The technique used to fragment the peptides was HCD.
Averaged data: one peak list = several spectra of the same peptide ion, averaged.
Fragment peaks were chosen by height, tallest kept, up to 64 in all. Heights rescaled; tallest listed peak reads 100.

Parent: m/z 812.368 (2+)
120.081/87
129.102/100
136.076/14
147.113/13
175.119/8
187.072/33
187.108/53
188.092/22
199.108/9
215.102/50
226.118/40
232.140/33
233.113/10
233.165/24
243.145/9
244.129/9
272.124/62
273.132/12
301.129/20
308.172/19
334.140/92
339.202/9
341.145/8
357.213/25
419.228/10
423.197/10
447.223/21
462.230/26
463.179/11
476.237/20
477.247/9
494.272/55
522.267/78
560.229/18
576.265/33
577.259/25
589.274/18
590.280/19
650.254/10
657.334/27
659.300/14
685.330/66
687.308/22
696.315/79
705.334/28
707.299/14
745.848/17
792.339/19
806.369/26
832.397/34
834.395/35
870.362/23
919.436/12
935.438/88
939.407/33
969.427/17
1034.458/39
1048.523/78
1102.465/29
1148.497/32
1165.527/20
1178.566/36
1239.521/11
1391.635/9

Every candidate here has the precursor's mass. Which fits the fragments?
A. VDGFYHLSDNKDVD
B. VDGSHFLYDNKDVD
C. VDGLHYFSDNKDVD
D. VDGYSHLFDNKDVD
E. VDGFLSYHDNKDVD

Best fit: C
Number of matched b and y ions: 14 for A, 12 for B, 18 for C, 13 for D and 12 for E.

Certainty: confident, 99%
What each peak is:
233.113: y2
476.237: y4
590.280: y5
792.339: y7
939.407: y8
1102.465: y9
1239.521: y10
215.102: b2
272.124: b3
522.267: b5
685.330: b6
832.397: b7
919.436: b8
1034.458: b9
1148.497: b10
1391.635: b12
696.315: b12 2+
745.848: b13 2+
187.108: a2
244.129: a3
494.272: a5
657.334: a6
243.145: int(NK)
273.132: int(HY-CO)
301.129: int(HY)
308.172: int(GLH)
423.197: int(DGLH)
120.081: F immonium
136.076: Y immonium
477.247: y4 isotope